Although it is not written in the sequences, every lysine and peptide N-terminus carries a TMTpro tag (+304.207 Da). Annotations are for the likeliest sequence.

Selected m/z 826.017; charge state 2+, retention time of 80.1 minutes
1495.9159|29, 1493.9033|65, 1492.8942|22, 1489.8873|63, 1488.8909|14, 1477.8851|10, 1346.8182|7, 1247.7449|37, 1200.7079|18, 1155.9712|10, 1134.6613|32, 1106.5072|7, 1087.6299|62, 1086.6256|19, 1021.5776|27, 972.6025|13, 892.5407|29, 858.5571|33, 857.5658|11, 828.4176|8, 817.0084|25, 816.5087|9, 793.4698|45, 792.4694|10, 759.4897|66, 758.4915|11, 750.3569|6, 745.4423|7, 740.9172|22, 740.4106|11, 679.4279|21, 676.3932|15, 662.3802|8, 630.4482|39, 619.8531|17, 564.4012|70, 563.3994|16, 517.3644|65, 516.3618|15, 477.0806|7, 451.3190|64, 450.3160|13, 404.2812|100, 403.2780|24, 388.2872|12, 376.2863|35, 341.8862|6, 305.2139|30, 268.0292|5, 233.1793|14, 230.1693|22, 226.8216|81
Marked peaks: whole tag = 305.2139, a1 = 376.2863, b1 = 404.2812, y1 = 451.3190, b2 = 517.3644, y2 = 564.4012, b3 = 630.4482, y3 = 679.4279, b4 = 759.4897, y4 = 793.4698, precursor-H2O++ = 817.0084, b5 = 858.5571, y5 = 892.5407, b6 = 972.6025, y6 = 1021.5776, b7 = 1087.6299, y7 = 1134.6613, b8 = 1200.7079, y8 = 1247.7449
Assignment: VILEVNDLK [very high, 99%]
PTMs: only the fixed ones; Elemental formula: C63[13C]14H133N13[15N]4O21; Theoretical neutral mass: 1650.0213 Da; Matched intensity: 58%; Protein: ABC-type dipeptide transport system, ATPase component (dppD, Q6MNM5); Protein positions: 303-311; Observed mass: 1650.019 Da

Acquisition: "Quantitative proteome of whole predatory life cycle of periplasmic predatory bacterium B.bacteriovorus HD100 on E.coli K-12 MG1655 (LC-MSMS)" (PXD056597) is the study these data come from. The analysed material came from Bdellovibrio bacteriovorus HD100. Sample details: strain: HD100 and K-12 MG1655; material: cell pellet; genotype: wild type; medium: Ca/HEPES buffer. Protease used: trypsin. Instrument used: Orbitrap Fusion Lumos.